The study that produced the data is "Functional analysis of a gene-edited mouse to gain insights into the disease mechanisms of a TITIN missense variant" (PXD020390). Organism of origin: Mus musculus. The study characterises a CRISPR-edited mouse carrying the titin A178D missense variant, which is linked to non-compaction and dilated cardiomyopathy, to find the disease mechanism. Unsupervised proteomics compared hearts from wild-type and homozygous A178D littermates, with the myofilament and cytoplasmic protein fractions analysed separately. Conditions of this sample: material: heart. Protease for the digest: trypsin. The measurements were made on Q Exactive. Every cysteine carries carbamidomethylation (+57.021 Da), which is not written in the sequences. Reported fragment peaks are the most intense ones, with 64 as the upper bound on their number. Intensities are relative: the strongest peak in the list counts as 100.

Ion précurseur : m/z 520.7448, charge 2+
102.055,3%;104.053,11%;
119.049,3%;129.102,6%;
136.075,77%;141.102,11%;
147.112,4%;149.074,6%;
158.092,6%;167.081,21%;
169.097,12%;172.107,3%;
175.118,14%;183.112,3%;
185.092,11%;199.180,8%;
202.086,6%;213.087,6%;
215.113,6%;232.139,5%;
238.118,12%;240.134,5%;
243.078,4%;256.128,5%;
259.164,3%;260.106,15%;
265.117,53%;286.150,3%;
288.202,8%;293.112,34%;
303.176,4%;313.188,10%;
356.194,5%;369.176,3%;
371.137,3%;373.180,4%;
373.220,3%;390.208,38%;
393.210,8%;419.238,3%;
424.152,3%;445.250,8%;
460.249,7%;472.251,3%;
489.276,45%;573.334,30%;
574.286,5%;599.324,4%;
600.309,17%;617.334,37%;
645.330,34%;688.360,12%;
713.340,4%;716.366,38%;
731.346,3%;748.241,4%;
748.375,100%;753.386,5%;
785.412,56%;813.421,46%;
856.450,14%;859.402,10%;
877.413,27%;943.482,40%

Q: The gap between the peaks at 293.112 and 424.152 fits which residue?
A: For a gap of 131.040, the match is methionine (M), with residue mass 131.040.

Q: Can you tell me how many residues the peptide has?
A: Peptide length = 9 residues.

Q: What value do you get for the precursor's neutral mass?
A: The calculation (m/z − 1.00728) × 2 returns 1039.475 Da.

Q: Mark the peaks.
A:
  102.055 E immonium
  104.053 M immonium
  136.075 Y immonium
  158.092 y1-NH3
  175.118 y1
  215.113 y2-NH3
  232.139 y2
  260.106 int MQ
  265.117 a2
  286.150 y3-NH3
  293.112 b2
  303.176 y3
  373.180 y4-NH3
  390.208 y4
  424.152 b3
  472.251 y5-NH3
  489.276 y5
  599.324 y6-H2O
  600.309 y6-NH3
  617.334 y6
  731.346 y7-NH3
  748.375 y7
  859.402 y8-H2O
  877.413 y8

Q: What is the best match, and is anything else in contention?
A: YEMQVSAGR
Probability correct: 0.99
Probable co-eluting peptide: LLPAAEAQAR, 2+, precursor 520.30. Ions: y4 445.250, y6 645.330, y7 716.366, y8 813.421